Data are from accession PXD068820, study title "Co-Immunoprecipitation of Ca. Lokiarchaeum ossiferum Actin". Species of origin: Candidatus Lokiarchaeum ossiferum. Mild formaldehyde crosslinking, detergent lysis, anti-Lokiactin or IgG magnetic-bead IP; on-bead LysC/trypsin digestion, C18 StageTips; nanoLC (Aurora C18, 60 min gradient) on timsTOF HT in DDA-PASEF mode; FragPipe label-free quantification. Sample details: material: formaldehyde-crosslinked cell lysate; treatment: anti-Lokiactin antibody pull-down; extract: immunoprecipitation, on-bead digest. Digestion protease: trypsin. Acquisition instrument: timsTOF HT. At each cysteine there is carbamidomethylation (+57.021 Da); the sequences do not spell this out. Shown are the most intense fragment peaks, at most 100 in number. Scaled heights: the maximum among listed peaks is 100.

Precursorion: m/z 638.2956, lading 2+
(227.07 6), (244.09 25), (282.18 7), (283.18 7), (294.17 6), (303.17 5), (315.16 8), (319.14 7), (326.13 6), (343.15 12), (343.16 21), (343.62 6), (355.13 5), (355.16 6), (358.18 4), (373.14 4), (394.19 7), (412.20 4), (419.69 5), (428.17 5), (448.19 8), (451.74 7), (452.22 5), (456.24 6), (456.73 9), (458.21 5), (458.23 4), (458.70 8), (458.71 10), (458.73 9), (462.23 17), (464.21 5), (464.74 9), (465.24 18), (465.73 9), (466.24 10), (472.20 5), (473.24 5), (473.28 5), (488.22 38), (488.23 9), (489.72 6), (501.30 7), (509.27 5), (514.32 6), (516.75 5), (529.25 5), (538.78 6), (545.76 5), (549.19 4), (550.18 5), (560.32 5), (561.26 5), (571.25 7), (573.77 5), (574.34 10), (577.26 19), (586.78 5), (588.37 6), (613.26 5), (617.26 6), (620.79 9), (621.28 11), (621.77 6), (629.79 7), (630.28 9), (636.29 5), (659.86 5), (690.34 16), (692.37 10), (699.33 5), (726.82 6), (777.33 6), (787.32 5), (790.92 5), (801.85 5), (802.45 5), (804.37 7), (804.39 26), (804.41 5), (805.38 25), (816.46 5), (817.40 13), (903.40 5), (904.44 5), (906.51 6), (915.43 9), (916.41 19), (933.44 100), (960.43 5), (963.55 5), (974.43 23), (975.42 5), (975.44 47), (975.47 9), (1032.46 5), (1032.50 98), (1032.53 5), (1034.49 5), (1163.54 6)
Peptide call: DQVENLDWEK
Est. probability: 0.99
PTMs: none | Formula: C55H82N14O21 | Error: -1.0 ppm | Explained intensity: 41% | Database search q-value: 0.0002 | Source protein: DRTGG domain-containing protein (NEF87_001704, A0ABY6HSH7) | Precursor neutral mass: 1274.577 Da | Order taken from the database: D1-Q2, W8-K10
What each peak is: {"b2-NH3": 227.07, "b2": 244.09, "a3": 315.16, "b3-NH3": 326.13, "b3": 343.16, "y6-NH3(2+)": 394.19, "y7-H2O(2+)": 458.21, "y7-NH3(2+)": 458.70, "y3": 462.23, "b4": 472.20, "y8(2+)": 516.75, "y4": 577.26, "prec-NH3(2+)": 629.79, "prec-NH3(2+) iso1": 630.28, "y5": 690.34, "b6": 699.33, "y6": 804.39, "y7-H2O": 915.43, "y7-NH3": 916.41, "y7": 933.44, "y8": 1032.50}